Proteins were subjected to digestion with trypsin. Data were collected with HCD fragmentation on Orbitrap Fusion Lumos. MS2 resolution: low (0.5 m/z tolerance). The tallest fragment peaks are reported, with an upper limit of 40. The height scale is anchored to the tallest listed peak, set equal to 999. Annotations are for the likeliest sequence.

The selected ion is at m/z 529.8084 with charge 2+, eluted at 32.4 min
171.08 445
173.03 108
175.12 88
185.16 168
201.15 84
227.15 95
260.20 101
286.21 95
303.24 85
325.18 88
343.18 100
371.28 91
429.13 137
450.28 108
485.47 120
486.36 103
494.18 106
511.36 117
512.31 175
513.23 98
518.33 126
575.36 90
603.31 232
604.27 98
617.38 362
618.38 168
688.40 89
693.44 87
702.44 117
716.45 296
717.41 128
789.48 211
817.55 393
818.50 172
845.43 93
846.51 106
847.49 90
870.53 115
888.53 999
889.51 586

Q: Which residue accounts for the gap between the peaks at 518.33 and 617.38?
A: The spacing comes out at 99.05. That corresponds to valine (V), residue mass 99.07.

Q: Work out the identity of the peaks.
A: {"b2": 171.08, "y2": 260.20, "b4-H2O": 325.18, "b4": 343.18, "y3-H2O": 371.28, "y4": 518.33, "y5": 617.38, "y5 13C": 618.38, "y6": 716.45, "y6 13C": 717.41, "y7": 817.55, "y7 13C": 818.50, "y8-H2O": 870.53, "y8": 888.53, "y8 13C": 889.51}

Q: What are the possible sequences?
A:
- AVATVVEELK [0.99]

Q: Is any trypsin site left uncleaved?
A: None were missed.

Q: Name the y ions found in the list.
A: y2, y4, y5, y6, y7 and y8.

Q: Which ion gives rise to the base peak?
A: You are looking at y8 at m/z 888.53, which corresponds to the last 8 residues (ATVVEELK), charge 1+.

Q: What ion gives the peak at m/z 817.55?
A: m/z 817.55 is due to y7, that is, the last 7 residues (TVVEELK), charge 1+.